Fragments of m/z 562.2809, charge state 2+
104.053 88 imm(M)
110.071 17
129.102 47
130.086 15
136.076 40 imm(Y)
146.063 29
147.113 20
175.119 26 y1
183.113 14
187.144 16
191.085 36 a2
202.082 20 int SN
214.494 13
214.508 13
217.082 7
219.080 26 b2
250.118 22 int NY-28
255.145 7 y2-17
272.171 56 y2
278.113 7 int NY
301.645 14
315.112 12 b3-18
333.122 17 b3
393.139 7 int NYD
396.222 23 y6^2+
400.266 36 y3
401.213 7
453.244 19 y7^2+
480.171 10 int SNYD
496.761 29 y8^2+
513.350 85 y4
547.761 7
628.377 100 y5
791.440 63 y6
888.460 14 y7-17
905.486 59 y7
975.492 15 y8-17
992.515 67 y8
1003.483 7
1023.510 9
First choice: MSNYDIKPR (very high, 99%)
Chemical formula: C48H78N14O15S; Monoisotopic mass: 1122.5492 Da; Mass error: -1.7 ppm; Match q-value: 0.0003; Precursor neutral mass: 1122.547 Da; Order taken from the database: none

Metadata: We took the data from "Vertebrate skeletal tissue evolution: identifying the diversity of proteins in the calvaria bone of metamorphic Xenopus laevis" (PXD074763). Derived from Xenopus laevis. Experimental condition: material: calvaria bone (frontoparietal); time: stage NF60 (metamorphic tadpole). The sample was digested using trypsin. Fragmentation by HCD; spectra measured on Q Exactive HF-X.